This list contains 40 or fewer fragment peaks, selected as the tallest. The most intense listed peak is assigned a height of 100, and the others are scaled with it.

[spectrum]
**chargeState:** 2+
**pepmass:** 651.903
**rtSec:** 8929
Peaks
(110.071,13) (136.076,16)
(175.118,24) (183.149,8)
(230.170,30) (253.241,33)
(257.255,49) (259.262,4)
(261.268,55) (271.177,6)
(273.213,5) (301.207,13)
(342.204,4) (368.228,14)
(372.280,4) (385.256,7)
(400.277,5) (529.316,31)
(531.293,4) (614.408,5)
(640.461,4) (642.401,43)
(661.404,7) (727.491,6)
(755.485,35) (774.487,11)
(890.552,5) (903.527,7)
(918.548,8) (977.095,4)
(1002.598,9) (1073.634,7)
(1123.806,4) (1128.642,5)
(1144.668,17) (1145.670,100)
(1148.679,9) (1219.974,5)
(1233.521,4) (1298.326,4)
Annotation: {"175.118": "y1", "385.256": "y3", "661.404": "y5", "774.487": "y6", "903.527": "y7", "1002.598": "y8", "301.207": "b1", "400.277": "b2", "529.316": "b3", "642.401": "b4", "755.485": "b5", "918.548": "b6", "271.177": "y2-17", "368.228": "y3-17", "531.293": "y4-17", "273.213": "a1", "372.280": "a2", "614.408": "a4", "727.491": "a5", "890.552": "a6", "342.204": "int. VEL", "136.076": "imm Y", "230.170": "cleaved tag"}
Likeliest peptide: (+229.16)-AVELLYPIR [99%]
Mods: a TMT 6/10/11-plex tag on the N-terminus; Formula: C59[13C]4H104N13[15N]O15; Monoisotopic mass: 1301.7910 Da; Intensity explained: 48%; Cleavages seen: 7 of 8; Precursor neutral mass: 1301.791 Da; Order not fixed by the main ion series: P7-I8

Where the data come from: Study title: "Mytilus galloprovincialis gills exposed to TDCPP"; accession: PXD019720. The specimen is from Mytilus galloprovincialis. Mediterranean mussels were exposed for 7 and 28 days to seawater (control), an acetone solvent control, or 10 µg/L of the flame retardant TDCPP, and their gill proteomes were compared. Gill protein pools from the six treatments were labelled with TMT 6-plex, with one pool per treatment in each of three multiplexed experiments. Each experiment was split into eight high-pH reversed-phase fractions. Sample details: run type: fraction series; material: gills; mixed conditions: control, solvent control (acetone) and TDCPP 10 µg/L at 7 and 28 days; extract: high pH reversed-phase peptide fraction; fraction: fraction 6. Digestion of the proteins employed trypsin. Instrument | LTQ Orbitrap Elite.